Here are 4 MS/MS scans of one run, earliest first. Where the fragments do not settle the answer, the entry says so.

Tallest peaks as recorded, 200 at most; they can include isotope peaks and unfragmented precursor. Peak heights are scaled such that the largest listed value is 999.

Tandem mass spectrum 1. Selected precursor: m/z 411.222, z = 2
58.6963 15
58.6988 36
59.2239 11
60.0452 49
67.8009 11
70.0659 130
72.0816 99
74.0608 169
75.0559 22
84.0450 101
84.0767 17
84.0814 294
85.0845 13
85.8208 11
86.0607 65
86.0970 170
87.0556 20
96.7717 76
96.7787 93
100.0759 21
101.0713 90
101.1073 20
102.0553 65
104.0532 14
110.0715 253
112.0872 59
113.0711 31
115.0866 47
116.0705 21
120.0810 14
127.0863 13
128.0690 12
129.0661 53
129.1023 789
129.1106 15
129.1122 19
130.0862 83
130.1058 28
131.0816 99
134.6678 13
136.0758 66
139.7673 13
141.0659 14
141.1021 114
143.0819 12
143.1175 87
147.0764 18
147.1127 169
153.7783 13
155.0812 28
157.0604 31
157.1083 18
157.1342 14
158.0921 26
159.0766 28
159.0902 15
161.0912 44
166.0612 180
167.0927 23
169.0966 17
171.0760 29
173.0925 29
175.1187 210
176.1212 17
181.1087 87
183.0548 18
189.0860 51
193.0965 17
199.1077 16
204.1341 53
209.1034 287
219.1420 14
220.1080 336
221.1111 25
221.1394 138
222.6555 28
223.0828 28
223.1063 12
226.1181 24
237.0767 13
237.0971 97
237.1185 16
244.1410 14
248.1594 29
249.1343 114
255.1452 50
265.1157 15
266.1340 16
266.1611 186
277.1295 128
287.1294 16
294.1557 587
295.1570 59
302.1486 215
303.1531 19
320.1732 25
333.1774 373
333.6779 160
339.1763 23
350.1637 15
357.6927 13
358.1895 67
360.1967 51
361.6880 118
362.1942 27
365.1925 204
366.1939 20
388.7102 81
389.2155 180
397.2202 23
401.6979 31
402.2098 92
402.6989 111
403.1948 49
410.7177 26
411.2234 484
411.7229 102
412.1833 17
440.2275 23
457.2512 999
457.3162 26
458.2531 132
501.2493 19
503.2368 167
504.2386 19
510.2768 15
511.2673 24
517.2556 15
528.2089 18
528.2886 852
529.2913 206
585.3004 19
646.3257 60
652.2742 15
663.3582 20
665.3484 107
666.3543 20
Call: [+57.0215]-VHAPGAGR
Assignment confidence: 0.65
Alternative assignments: VH[+57.0215]APGAGR (0.05)
Peak annotations (first sequence):
70.07 P immonium
72.08 V immonium
101.07 internal-GA-28
110.07 H immonium
112.09 R-17 immonium
127.09 internal-PG-28
129.07 internal-GA
129.10 a1
129.11 R immonium
141.10 internal-AP-28
155.08 internal-PG
157.11 y1-18
158.09 y1-17
169.10 internal-AP
175.12 y1
176.12 y1 M+1
181.11 internal-HA-28
209.10 internal-HA
226.12 internal-APG
266.16 a2
294.16 b2
295.16 b2 M+1
333.18 y7(2+)
333.68 y7(2+) M+1
360.20 y4
365.19 b3
366.19 b3 M+1
411.22 prec(2+)
411.72 prec(2+) M+1
440.23 y5-17
457.25 y5
458.25 y5 M+1
528.29 y6
529.29 y6 M+1
665.35 y7
666.35 y7 M+1

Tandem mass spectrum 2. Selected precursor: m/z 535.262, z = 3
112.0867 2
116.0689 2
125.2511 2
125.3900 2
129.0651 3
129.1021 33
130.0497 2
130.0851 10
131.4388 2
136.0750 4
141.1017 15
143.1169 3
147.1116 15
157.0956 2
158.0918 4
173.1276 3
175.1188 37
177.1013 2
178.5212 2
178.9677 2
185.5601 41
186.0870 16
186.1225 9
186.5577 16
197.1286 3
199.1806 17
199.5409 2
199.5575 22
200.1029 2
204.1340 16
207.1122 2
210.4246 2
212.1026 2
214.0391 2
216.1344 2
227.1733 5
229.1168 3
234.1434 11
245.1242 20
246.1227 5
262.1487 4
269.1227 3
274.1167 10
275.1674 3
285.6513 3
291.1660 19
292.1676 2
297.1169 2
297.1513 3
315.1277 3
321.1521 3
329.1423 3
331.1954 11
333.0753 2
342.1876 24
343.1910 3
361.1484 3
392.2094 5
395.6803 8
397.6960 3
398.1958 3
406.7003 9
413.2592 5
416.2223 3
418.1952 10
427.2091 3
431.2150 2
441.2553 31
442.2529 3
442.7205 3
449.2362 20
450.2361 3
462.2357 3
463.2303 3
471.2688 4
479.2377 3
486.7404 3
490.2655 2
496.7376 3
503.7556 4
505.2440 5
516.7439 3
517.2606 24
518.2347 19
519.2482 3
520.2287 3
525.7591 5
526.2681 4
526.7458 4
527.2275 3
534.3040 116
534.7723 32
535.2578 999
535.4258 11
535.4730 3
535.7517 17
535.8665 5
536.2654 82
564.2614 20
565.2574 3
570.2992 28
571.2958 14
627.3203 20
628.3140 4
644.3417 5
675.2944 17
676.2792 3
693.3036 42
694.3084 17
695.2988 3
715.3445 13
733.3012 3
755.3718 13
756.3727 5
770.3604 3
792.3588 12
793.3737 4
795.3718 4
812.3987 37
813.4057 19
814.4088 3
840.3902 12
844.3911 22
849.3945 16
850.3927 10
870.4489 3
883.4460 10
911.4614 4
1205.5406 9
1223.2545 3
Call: RGQVEGQGVED[+57.0215]GTSK
Assignment confidence: 0.45
Peak annotations:
112.09 R-17 immonium
129.10 y1-18
130.09 y1-17
147.11 y1
216.13 y2-18
234.14 y2
274.12 y5-17(2+)
285.65 b5(2+)
297.12 internal-EGQ-18
315.13 internal-EGQ
342.19 b3
343.19 b3 M+1
392.21 y4
397.70 b8-18(2+)
398.20 b8-18(2+) M+1
406.70 b8(2+)
413.26 a4
441.26 b4
535.26 prec(3+)
564.26 y5
570.30 b5
627.32 b6
675.29 y6-18
676.28 y6-17
693.30 y6
694.31 y6 M+1
755.37 b7
756.37 b7 M+1
792.36 y7
795.37 b8-17
812.40 b8
813.41 b8 M+1
814.41 b8 M+2
849.39 y8
850.39 y8 M+1
911.46 b9

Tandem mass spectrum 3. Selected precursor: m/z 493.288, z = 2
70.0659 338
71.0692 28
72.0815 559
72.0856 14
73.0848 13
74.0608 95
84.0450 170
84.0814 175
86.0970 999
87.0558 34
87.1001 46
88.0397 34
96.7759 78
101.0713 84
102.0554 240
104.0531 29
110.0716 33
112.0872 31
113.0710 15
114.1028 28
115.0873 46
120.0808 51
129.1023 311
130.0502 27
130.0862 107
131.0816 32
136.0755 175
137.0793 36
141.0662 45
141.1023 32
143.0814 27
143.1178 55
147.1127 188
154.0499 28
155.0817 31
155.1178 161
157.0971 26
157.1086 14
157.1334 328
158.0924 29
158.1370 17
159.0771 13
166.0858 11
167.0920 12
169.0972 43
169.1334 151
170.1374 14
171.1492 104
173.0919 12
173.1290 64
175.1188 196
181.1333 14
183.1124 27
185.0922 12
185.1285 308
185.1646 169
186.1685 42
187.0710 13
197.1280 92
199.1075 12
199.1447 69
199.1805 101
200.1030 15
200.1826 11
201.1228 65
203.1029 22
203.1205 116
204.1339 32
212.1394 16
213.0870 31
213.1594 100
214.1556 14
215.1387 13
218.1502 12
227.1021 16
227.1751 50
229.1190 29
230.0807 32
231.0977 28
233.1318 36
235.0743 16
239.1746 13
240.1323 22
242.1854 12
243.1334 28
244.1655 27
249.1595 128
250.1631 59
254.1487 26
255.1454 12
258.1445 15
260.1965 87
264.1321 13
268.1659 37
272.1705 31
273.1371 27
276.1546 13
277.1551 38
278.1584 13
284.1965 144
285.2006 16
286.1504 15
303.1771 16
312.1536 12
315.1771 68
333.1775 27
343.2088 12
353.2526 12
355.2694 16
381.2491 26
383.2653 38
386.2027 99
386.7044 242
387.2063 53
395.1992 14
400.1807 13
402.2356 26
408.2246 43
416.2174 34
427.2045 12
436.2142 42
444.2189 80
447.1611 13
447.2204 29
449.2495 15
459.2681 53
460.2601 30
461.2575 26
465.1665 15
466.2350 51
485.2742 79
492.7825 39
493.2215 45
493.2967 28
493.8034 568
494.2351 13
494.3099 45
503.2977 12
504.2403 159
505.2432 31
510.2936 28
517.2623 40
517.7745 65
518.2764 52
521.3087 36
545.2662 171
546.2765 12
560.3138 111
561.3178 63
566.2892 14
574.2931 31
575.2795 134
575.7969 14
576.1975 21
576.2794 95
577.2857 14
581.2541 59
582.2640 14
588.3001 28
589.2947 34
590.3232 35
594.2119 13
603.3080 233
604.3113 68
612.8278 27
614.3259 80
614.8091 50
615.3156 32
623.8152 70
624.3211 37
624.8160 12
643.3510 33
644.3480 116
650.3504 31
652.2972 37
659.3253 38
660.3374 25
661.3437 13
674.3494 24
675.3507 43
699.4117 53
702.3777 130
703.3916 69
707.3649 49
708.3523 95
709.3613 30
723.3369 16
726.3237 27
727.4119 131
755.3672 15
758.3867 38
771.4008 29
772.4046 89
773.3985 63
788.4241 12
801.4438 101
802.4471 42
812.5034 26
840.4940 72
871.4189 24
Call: AIVVVGNE[+57.0215]K
Assignment confidence: 0.75
Peak annotations:
72.08 V immonium
73.08 V immonium M+1
84.08 K-17 immonium
86.10 L/I immonium
87.06 N immonium
87.10 L/I immonium M+1
129.10 y1-18
130.09 y1-17
147.11 y1
157.13 a2
158.14 a2 M+1
185.13 b2
284.20 b3
285.20 b3 M+1
333.18 y2
355.27 a4
383.27 b4
447.22 y3
504.24 y4
505.24 y4 M+1
603.31 y5
604.31 y5 M+1
702.38 y6
801.44 y7
802.45 y7 M+1

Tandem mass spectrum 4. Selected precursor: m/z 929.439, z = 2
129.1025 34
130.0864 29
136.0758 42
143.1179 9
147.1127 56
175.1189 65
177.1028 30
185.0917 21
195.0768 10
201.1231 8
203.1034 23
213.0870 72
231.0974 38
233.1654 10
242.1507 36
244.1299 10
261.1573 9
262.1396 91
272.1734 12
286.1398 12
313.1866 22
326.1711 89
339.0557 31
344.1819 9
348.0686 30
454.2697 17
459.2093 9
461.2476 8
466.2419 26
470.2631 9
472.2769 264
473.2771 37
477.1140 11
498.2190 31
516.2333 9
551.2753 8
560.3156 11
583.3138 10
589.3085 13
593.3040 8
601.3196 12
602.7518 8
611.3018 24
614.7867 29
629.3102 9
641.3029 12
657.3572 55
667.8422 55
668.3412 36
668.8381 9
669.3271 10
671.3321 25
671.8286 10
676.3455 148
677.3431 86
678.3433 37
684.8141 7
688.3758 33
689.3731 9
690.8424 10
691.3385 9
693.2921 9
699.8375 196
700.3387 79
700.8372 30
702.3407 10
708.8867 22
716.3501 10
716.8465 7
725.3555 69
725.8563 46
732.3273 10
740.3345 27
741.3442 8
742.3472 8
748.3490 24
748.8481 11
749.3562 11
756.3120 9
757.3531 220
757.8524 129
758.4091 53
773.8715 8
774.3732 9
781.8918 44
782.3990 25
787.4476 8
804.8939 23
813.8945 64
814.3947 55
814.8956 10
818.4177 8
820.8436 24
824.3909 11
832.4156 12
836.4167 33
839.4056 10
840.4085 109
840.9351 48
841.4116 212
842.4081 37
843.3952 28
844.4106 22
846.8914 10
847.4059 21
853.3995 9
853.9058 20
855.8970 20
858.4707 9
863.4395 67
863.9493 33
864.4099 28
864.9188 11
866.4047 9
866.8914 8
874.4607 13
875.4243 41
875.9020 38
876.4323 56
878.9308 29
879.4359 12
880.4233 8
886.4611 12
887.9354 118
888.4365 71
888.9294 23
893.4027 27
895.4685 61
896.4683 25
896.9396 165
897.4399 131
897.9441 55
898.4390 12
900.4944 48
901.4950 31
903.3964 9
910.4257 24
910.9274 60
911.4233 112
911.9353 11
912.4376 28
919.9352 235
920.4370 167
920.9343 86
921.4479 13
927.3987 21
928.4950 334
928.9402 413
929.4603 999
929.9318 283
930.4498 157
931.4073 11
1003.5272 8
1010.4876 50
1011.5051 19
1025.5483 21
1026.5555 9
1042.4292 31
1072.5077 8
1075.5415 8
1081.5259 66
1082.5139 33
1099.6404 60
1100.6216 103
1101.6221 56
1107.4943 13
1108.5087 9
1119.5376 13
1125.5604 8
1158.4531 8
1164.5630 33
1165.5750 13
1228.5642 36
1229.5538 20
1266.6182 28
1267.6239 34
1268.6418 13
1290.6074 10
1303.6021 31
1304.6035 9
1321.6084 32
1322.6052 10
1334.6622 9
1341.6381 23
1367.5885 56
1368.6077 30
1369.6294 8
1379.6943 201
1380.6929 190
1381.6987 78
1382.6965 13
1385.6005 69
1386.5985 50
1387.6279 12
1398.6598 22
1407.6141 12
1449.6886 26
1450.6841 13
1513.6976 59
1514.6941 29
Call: ETLN[+0.9840]GLM[+15.9949]ADHTGQPLDK picked at isotope +1
Assignment confidence: 0.90
Peak annotations:
129.10 y1-18
130.09 y1-17
147.11 y1
203.10 a2
213.09 b2-18
231.10 b2
244.13 y2-18
262.14 y2
286.14 internal-LN[+0.9840]G
326.17 b3-18
344.18 b3
454.27 y4-18
459.21 b4
472.28 y4
473.28 y4 M+1
498.22 b5-18
516.23 b5
583.31 y5-17
601.32 a6
611.30 b6-18
614.79 y11(2+)
629.31 b6
657.36 y6
667.84 y13-64(2+)
668.34 y13-64(2+) M+1
668.84 y13-64(2+) M+2
671.33 y12(2+)
671.83 y12(2+) M+1
699.84 y13(2+)
700.34 y13(2+) M+1
700.84 y13(2+) M+2
725.36 y14-64(2+)
725.86 y14-64(2+) M+1
748.35 y14-18(2+)
748.85 y14-18(2+) M+1
749.36 y14-18(2+) M+2
757.35 y14(2+)
757.85 y14(2+) M+1
758.41 y7
781.89 y15-64(2+)
782.40 y15-64(2+) M+1
804.89 y15-18(2+)
813.89 y15(2+)
814.39 y15(2+) M+1
814.90 y15(2+) M+2
832.42 y16-64(2+)
846.89 b16-18(2+)
864.41 y16(2+)
864.92 y16(2+) M+1
895.47 y8
896.47 y8 M+1
896.94 prec-64(2+)
897.44 prec-64(2+) M+1
897.94 prec-64(2+) M+2
898.44 prec-64(2+) M+3
919.94 prec-18(2+)
920.44 prec-18(2+) M+1
920.93 prec-18(2+) M+2
928.94 prec(2+)
1010.49 y9
1081.53 y10
1164.56 y11-64
1165.58 y11-64 M+1
1228.56 y11
1321.61 b13-64
1322.61 b13-64 M+1
1334.66 y13-64
1341.64 y12
1367.59 b13-18
1385.60 b13
1386.60 b13 M+1
1398.66 y13
1449.69 y14-64
1450.68 y14-64 M+1
1513.70 y14
1514.69 y14 M+1

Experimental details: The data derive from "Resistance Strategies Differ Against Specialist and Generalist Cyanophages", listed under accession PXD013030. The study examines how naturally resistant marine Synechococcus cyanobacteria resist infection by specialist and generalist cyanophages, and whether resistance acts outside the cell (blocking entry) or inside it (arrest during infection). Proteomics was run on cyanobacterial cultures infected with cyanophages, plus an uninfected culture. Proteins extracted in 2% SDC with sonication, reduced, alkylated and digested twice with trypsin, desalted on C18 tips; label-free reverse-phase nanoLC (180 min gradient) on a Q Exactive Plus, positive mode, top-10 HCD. Sample conditions: organism: Synechococcus; treatment: cyanophage infection. Proteins were subjected to digestion with trypsin. Fragmentation | HCD.